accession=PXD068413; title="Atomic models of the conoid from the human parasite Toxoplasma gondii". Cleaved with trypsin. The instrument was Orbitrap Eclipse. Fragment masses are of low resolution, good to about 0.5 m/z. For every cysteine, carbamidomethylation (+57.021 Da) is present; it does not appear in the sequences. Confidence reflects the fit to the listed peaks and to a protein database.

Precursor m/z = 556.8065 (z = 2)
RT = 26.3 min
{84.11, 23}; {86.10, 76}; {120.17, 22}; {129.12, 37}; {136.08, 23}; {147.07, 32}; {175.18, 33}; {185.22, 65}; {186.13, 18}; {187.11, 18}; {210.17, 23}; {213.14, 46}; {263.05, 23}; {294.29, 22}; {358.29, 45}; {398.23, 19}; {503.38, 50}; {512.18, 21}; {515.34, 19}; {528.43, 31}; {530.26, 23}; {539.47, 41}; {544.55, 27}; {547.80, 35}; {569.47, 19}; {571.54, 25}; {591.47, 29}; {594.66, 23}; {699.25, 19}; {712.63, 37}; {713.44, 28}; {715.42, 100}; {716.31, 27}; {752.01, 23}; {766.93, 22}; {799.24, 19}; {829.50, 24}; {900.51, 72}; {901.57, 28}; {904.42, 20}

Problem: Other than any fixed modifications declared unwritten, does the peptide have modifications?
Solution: No.

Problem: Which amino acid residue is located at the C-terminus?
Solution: R, that is, arginine.

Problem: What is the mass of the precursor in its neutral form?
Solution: First m/z − 1.00728, then × 2: 1111.598 Da.

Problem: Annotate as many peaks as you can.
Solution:
  175.18 y1 +R
  503.38 y5
  715.42 y7 +PD
  358.29 y7^2
  829.50 y8 +N
  900.51 y9 +A
  213.14 b2 +IV
  398.23 b4 +AN
  185.22 a2
  547.80 p-H2O^2
  716.31 y7 13C
  901.57 y9 13C

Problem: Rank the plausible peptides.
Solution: IVANPDGSLAR
Confidence in the match: 99%
Other candidates: nothing close

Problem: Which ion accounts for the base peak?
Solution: m/z 715.42 is identified as y7, representing the last 7 residues (PDGSLAR), charge 1+.

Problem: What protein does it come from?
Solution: RNA helicase (TGME49_312280, A0A125YKC6), residues 451 to 461.